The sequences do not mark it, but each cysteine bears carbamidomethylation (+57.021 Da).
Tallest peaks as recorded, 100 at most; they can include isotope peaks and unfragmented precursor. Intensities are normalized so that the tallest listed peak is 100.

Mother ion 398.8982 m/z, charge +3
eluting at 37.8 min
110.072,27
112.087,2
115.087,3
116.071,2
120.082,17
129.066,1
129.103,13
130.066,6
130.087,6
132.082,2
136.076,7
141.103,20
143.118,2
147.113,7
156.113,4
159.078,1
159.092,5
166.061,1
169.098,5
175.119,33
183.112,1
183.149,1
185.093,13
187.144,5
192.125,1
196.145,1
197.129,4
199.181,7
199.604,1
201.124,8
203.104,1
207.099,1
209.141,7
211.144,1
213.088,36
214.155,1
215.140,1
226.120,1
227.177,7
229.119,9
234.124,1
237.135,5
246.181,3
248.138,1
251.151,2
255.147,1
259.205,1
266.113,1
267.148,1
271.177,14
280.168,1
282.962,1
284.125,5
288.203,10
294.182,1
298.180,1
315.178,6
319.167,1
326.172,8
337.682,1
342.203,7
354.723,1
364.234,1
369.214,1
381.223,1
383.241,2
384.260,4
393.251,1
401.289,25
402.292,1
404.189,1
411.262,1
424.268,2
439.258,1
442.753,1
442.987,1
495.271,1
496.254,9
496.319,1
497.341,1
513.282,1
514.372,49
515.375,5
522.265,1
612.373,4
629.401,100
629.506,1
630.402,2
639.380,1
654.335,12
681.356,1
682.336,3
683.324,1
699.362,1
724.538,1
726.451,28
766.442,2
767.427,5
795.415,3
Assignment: QIRDWIHVK [probable]
Modifications: none; Chemical formula: C55H87N17O13; Theoretical neutral mass: 1193.6669 Da; Cleavages seen: 5 of 8; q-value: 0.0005; Order not fixed by the main ion series: Q1-D4
Fragment matches:
- 147.113: y(1) +K
- 246.181: y(2) +V
- 383.241: y(3) +H
- 192.125: y(3)(2+)
- 496.319: y(4) +I
- 513.282: b(4)
- 699.362: b(5) +W
- 129.103: y(1)-H2O
- 130.087: y(1)-NH3
- 381.223: b(3)-NH3
- 495.271: b(4)-H2O
- 496.254: b(4)-NH3
- 248.138: b(4)-H2O(2+)
- 681.356: b(5)-H2O
- 682.336: b(5)-NH3
- 795.415: b(6)-NH3
- 214.155: a(2)
- 110.072: immonium H
- 112.087: immonium R-NH3
- 159.092: immonium W
Probable co-eluting peptide: APDIIIR/2 at m/z 399.25, with b(2) 169.098, y(1) 175.119, b(3) 284.125, y(2) 288.203, y(3) 401.289, y(4) 514.372, y(5) 629.401, y(6) 726.451

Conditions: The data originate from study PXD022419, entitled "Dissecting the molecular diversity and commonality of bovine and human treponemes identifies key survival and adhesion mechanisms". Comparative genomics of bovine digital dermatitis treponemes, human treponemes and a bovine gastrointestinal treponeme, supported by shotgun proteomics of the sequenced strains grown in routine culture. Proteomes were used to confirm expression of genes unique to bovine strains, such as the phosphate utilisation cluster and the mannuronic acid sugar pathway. Conditions of this sample: material: cell pellet. The protein sample was treated with trypsin for digestion. Which instrument? Q Exactive.